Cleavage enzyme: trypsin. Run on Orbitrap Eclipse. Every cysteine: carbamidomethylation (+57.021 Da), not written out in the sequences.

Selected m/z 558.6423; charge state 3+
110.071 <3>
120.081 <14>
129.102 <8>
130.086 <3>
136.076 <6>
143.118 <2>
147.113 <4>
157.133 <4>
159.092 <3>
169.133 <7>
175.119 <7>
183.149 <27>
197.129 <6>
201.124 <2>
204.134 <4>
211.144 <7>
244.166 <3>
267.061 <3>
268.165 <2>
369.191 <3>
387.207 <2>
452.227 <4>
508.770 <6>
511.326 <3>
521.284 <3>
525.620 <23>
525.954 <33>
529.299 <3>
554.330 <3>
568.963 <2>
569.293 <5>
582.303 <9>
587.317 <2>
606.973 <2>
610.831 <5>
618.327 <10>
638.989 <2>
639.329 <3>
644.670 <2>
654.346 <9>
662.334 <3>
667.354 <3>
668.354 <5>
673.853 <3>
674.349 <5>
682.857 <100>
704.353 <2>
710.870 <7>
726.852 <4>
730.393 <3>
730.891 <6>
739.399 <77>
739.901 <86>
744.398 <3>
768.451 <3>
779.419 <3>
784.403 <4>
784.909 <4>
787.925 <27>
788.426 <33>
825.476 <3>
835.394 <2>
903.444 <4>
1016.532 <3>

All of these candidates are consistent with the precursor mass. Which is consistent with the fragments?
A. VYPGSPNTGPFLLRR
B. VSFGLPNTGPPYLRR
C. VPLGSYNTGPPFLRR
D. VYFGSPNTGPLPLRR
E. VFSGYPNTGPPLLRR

VPLGSYNTGPPFLRR, candidate C.

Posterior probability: 99%
Explained peaks: {"y12++": 682.857, "y13++ 13C": 739.901, "y13++": 739.399, "y14++ 13C": 788.426, "y14+++ 13C": 525.954, "int. PL-CO": 183.149, "y14++": 787.925, "y14+++": 525.620, "immonium F": 120.081, "y11++": 654.346, "a2": 169.133, "int. PL": 211.144, "y1": 175.119, "b2": 197.129, "immonium Y": 136.076, "y13-NH3++": 730.891, "y12-NH3++": 674.349, "y10++": 610.831, "y14-NH3++": 779.419, "y6-NH3": 768.451, "y9++": 529.299, "y12-H2O++": 673.853, "y7-NH3": 825.476, "y13-H2O++": 730.393, "int. PLG": 268.165}